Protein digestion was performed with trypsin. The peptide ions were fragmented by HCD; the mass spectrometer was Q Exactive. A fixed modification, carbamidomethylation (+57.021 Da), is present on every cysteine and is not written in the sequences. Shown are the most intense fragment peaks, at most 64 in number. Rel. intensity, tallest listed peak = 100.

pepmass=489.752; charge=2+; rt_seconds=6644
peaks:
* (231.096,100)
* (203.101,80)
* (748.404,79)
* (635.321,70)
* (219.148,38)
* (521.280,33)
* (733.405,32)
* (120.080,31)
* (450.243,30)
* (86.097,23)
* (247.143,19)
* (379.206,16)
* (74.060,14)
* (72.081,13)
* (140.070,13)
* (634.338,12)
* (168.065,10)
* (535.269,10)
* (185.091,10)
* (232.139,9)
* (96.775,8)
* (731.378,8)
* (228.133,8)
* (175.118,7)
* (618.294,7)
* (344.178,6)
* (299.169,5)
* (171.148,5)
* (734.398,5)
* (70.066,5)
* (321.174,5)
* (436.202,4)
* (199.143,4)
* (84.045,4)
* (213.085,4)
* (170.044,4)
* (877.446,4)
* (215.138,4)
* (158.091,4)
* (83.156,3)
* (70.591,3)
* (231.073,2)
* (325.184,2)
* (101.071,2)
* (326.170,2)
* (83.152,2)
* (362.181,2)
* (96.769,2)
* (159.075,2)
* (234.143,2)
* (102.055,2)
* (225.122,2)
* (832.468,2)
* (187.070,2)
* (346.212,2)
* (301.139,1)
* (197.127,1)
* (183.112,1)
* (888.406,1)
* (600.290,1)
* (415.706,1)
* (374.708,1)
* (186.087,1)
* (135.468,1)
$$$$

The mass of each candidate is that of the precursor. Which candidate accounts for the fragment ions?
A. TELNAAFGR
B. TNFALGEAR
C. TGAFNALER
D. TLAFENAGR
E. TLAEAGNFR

Choose A, TELNAAFGR.

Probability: 0.99
Assigned peaks:
175.12  y1
232.14  y2
379.21  y3
450.24  y4
521.28  y5
635.32  y6
748.40  y7
374.71  y7++
877.45  y8
231.10  b2
344.18  b3
600.29  b6
158.09  y1-NH3
362.18  y3-NH3
618.29  y6-NH3
731.38  y7-NH3
213.09  b2-H2O
326.17  b3-H2O
74.06  a1
203.10  a2
186.09  internal NA
228.13  internal LN
299.17  internal LNA
84.05  E-H2O immonium
86.10  L/I immonium
102.06  E immonium
120.08  F immonium